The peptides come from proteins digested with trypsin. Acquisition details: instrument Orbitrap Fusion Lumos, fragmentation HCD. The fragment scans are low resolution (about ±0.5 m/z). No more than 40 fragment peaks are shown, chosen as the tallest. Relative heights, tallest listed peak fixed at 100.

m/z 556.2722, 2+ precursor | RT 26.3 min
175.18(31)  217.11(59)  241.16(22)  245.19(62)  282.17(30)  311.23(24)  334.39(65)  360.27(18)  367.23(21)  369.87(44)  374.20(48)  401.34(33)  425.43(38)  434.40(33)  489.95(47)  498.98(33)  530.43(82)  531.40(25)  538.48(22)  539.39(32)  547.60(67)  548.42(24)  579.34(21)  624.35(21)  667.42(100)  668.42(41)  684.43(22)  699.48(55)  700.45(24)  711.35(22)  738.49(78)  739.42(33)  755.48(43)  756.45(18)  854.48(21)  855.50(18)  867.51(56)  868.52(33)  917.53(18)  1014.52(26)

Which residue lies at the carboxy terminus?
Arginine, i.e. R.

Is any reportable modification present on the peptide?
None.

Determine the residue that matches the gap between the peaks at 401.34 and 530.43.
Delta = 129.09; match: glutamate (E) (residue mass 129.04).

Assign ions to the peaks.
y5+ at 667.42, y4+ at 530.43, y6+ at 738.49, p-H2O++ at 547.60, y5++ at 334.39, b2+ at 245.19, a2+ at 217.11, y7+ at 867.51, b3+ at 374.20, y6++ at 369.87, y5+ iso1 at 668.42, y8++ at 498.98, y7+ iso1 at 868.52, y3+ at 401.34, y6+ iso1 at 739.42, y7++ at 434.40, y1+ at 175.18, y4+ iso1 at 531.40, b6+ at 711.35

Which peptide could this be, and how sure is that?
DEEAHELLR
Certainty: 0.99

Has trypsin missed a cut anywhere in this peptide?
No site was missed.